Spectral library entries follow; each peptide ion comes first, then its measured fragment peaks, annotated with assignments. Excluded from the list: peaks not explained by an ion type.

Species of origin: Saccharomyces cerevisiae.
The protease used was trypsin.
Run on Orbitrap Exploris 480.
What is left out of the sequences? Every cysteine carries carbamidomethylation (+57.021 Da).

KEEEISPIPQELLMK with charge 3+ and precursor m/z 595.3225
101.071   135 imm. Q
102.055   76 imm. E
104.053   57 imm. M
129.102   176 y1-H2O
130.086   100 y1-NH3
147.113   147 y1
173.129   55 int. IS-CO
183.149   236 int. PI-CO
201.124   60 int. IS
211.144   116 int. PI
226.118   172 int. PQ
278.153   83 y2
349.672   148 b6-H2O++
355.161   222 int. PQE
358.675   62 b6++
407.203   70 b7++
421.228   67 y7-NH3++
429.741   466 y7++
468.245   258 int. IPQE
504.322   71 y4
516.229   137 b4
581.331   192 int. PQELL
629.312   143 b5
633.364   133 y5
688.353   72 b12-H2O++
698.336   735 b6-H2O
712.374   82 int. PQELLM
716.347   658 b6
761.427   150 y6
813.399   83 b7
858.475   999 y7
926.481   109 b8
Estimated confidence: 99%